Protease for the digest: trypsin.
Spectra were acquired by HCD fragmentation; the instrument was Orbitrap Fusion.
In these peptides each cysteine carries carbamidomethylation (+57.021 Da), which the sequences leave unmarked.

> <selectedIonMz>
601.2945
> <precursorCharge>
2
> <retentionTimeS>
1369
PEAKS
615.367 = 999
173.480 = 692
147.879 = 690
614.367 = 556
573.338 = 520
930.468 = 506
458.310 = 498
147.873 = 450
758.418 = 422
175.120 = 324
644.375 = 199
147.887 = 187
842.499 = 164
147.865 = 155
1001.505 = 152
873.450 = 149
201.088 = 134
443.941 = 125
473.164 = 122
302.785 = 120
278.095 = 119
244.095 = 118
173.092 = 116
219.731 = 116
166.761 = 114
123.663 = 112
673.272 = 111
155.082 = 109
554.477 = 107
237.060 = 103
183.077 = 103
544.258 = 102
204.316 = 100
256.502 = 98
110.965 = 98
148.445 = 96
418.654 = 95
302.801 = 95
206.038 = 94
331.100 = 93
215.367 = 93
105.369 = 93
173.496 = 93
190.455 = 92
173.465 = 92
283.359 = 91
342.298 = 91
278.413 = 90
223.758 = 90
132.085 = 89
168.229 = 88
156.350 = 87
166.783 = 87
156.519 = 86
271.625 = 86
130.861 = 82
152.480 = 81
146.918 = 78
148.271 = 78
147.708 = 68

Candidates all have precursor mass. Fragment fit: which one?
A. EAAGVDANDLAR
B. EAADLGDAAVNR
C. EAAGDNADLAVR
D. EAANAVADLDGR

EAAGDNADLAVR, labeled C.

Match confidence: very high
Assigned peaks: y5 573.34, y9 930.47, y4 458.31, y7 758.42, y1 175.12, y6 644.38, y10 1001.51, y8 873.45, b2 201.09, int AGD 244.10, a2 173.09, b2-H2O 183.08